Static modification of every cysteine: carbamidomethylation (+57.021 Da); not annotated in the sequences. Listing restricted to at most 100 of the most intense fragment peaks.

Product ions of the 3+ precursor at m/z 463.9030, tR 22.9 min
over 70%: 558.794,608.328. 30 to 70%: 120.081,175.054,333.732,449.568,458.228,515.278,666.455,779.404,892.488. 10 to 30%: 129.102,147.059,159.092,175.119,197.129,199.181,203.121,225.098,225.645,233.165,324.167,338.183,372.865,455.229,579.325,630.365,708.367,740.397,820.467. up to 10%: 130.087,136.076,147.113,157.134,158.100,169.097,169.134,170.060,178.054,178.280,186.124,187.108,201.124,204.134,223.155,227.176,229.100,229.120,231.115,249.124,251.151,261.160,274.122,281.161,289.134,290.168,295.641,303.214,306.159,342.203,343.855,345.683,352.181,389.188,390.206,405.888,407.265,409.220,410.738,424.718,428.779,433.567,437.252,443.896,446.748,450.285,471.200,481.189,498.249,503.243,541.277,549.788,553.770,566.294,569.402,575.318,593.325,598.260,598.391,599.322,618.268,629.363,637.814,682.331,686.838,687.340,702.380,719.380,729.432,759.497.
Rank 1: (+43.01)-MVSHLAEEFKR (high)
Chemical formula: C60H96N18O18S
Calculated monoisotopic mass: 1388.6871 Da
Mass error: +0.1 ppm
Bonds covered: 10 of 10
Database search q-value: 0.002
Fragment annotation: 558.79 y9++, 608.33 y10++, 515.28 y8++, 175.05 b1, 779.40 y6, 120.08 immonium F, 892.49 y7, 458.23 precursor-NH3+++, 225.10 internal-SH, 147.06 a1, 708.37 y5, 175.12 y1, 372.87 y9+++, 579.33 y4, 225.65 y3++, 338.18 internal-SHL, 324.17 internal-VSH, 446.75 y7++, 450.29 y3, 281.16 y4-H2O++, 599.32 y10-H2O++, 251.15 internal-HL, 405.89 y10+++, 390.21 y6++, 343.86 y8+++, 549.79 y9-H2O++, 437.25 internal-VSHL, 303.21 y2, 274.12 b2, 345.68 y5-H2O++, 223.16 internal-HL-CO, 187.11 internal-VS, 409.22 internal-SHLA, 290.17 y4++, 682.33 b6, 169.10 internal-VS-H2O

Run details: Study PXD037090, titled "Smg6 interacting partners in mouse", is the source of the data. Sample species: Mus musculus. Sample conditions: material: chromatoid body from testis; genotype: control (Smg6 floxed, Ngn3-Cre negative); extract: DDX4 immunoprecipitation (chromatoid body isolation). Protein digestion was performed with trypsin. Acquisition details: instrument LTQ Orbitrap Elite, fragmentation HCD.